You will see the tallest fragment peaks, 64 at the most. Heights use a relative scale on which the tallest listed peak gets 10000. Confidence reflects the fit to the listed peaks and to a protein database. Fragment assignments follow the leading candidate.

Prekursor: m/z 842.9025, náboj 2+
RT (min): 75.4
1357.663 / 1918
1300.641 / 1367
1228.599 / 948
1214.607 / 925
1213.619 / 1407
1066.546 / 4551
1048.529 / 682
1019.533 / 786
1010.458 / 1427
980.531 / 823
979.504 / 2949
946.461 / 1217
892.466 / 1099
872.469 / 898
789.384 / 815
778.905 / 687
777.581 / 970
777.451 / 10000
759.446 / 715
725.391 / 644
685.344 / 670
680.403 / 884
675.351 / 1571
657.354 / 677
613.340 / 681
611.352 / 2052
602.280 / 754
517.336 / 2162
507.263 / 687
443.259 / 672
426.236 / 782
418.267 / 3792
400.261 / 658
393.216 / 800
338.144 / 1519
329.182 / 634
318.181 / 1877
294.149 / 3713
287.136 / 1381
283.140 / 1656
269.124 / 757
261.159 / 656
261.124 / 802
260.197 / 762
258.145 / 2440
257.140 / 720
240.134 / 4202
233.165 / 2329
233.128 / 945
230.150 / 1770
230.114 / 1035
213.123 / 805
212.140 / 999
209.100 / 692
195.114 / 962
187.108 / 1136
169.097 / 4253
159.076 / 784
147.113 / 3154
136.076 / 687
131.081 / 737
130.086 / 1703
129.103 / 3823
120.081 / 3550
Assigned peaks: F immonium 120.081; y1-H2O 129.103; y1-NH3 130.086; y1 147.113; y2-CH4SO 230.150; a2 233.165; b2 261.159; NPA internal 283.140; y2 294.149; b3 318.181; y3 393.216; y4-CH4SO 443.259; y4 507.263; b5 602.280; y6-CH4SO 611.352; y6 675.351; b6-CH4SO 685.344; y7-CH4SO 725.391; y7 789.384; y8-CH4SO 872.469; b8-CH4SO 946.461; b8 1010.458; y9-CH4SO 1019.533; b11-CH4SO 1228.599
Leading candidate: FIGM[Oxidation]HFFNPANVM[Oxidation]K (prob. 98%)
Mods: oxidation on M4 and oxidation on M13
Theoretical neutral mass: 1683.7902 Da
Backbone bonds with an ion: 9 of 13
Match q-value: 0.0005
Neutral mass: 1683.790 Da

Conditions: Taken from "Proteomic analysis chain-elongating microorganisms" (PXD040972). Peptides were produced with trypsin as the protease. For these measurements the instrument was Q Exactive and fragmentation was done by HCD.